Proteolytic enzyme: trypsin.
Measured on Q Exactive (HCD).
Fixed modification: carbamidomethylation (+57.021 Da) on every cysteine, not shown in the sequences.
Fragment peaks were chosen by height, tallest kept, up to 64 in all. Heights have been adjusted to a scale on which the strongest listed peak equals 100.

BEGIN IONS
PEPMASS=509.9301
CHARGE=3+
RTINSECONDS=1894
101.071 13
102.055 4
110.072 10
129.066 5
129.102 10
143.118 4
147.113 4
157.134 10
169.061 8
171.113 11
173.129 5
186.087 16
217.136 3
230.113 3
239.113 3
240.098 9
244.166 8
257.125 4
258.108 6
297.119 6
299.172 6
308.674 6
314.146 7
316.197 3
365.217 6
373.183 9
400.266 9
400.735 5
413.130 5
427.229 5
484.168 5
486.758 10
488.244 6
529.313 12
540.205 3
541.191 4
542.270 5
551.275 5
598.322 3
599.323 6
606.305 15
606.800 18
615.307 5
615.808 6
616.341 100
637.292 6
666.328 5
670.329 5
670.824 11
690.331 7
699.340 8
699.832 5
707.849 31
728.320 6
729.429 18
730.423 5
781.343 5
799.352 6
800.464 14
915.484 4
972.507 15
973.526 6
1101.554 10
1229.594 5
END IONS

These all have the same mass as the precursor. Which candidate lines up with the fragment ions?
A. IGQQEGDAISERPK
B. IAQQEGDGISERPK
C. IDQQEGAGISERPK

Best fit: A

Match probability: 99%
Matched peaks: 101.071 -> immonium Q; 102.055 -> immonium E; 129.102 -> y1-H2O; 143.118 -> a2; 147.113 -> y1; 171.113 -> b2; 186.087 -> int. GQ; 230.113 -> int. QE-CO; 240.098 -> int. QE-H2O; 244.166 -> y2; 257.125 -> int. QQ; 258.108 -> int. QE; 299.172 -> b3; 308.674 -> y5++; 314.146 -> int. GQQ; 365.217 -> y6++; 373.183 -> int. SER; 400.266 -> y3; 400.735 -> y7++; 427.229 -> b4; 486.758 -> y9++; 529.313 -> y4; 542.270 -> y10-H2O++; 551.275 -> y10++; 598.322 -> y5-H2O; 599.323 -> y5-NH3; 606.305 -> y11-H2O++; 606.800 -> y11-NH3++; 615.307 -> y11++; 615.808 -> y11++ M+1; 616.341 -> y5; 670.329 -> y12-H2O++; 670.824 -> y12-NH3++; 699.340 -> y13-NH3++; 707.849 -> y13++; 728.320 -> b7; 729.429 -> y6; 781.343 -> b8-H2O; 799.352 -> b8; 800.464 -> y7; 915.484 -> y8; 972.507 -> y9; 1101.554 -> y10; 1229.594 -> y11